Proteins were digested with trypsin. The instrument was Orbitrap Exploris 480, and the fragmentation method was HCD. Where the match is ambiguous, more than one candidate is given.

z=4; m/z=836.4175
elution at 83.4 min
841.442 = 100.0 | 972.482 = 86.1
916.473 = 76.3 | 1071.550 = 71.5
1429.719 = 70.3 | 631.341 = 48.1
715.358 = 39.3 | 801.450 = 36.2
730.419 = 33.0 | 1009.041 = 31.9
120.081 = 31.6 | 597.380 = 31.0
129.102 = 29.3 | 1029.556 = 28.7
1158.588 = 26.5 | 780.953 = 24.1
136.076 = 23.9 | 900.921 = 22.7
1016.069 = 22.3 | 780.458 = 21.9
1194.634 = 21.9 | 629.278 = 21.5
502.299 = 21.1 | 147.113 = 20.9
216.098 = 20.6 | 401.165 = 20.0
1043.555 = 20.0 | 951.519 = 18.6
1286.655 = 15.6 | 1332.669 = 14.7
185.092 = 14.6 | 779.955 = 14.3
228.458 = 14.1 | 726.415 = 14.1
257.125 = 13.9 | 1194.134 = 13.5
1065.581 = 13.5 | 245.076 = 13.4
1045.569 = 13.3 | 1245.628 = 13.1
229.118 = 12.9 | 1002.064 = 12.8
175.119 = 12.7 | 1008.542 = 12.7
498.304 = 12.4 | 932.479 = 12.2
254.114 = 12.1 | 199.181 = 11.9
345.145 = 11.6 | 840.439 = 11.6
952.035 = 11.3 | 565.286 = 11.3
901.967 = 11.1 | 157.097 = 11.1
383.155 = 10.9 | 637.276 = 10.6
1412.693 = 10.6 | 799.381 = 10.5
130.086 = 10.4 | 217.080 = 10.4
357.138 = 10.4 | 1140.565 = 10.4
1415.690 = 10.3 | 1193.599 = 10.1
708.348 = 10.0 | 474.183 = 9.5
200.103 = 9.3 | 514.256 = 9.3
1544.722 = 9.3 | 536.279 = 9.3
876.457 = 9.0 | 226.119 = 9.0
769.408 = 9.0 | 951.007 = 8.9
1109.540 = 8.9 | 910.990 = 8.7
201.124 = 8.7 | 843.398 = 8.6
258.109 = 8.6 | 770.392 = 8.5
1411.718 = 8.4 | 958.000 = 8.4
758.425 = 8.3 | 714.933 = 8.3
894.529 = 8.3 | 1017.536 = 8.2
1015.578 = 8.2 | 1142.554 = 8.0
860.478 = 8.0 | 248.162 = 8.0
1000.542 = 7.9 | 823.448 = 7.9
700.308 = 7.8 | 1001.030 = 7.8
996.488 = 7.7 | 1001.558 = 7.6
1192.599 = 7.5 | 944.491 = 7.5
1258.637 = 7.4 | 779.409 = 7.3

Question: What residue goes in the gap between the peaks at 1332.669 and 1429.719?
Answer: Gap: 97.050 | Match: proline (P) | Residue mass: 97.053

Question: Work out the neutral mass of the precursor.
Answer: 3341.641 Da, the result of (m/z minus 1.00728) times 4.

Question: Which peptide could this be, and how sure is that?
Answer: REVLVEDMVSQEEAQGLPSSELDAVENQLK [very high]

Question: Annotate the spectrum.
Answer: 841.442 [b7]; 972.482 [b8]; 916.473 [y8]; 1071.550 [b9]; 1429.719 [y13]; 631.341 [y5]; 715.358 [y13^2]; 801.450 [y7]; 730.419 [y6]; 597.380 [b5]; 129.102 [y1-H2O]; 1029.556 [y9]; 1158.588 [b10]; 900.921 [b16^2]; 629.278 [internal PSSELD]; 502.299 [y4]; 147.113 [y1]; 216.098 [internal SQ]; 401.165 [internal PSSE]; 1043.555 [a9]; 1286.655 [b11]; 1332.669 [y12]; 185.092 [internal PS]; 726.415 [b6]; 257.125 [internal AQG]; 245.076 [internal ED]; 1245.628 [y11]; 229.118 [internal EV]; 498.304 [b4]; 157.097 [internal PS-CO]; 1412.693 [y13-NH3]; 799.381 [b14-H2O^2]; 130.086 [y1-NH3]; 217.080 [internal SE]; 1140.565 [b10-H2O]; 1415.690 [b12]; 708.348 [b12^2]; 474.183 [internal SQEE]; 200.103 [internal AQ]; 1544.722 [b13]; 536.279 [b9^2]; 201.124 [internal EV-CO]; 258.109 [internal QE]; 1411.718 [y13-H2O]; 944.491 [a8]

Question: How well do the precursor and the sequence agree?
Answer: Calculation gives m/z 836.4147, hence an error of +3.4 ppm.